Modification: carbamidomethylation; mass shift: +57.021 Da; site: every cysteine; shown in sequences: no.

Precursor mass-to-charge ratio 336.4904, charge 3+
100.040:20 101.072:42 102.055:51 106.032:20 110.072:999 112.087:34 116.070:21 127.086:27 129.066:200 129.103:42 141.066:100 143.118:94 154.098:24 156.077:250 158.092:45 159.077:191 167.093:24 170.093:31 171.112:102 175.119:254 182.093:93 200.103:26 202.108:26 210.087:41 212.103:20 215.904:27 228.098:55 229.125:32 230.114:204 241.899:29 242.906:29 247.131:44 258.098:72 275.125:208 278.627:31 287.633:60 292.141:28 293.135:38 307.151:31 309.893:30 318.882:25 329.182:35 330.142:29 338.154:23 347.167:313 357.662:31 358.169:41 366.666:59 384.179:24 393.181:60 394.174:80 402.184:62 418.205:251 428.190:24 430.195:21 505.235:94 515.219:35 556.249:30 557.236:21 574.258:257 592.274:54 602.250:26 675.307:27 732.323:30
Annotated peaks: 175.119 (y1), 418.205 (y3), 732.323 (y7), 366.666 (y7(2+)), 158.092 (y1-NH3), 293.135 (y6-H2O(2+)), 357.662 (y7-H2O(2+)), 515.219 (b5-H2O), 102.055 (imm. E), 112.087 (imm. R-NH3)
Call: KM[Oxidation]EAGGNER (0.80)

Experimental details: Sample species: Arabidopsis thaliana. The protease used was trypsin. How were the spectra acquired? On Q Exactive HF-X, using HCD.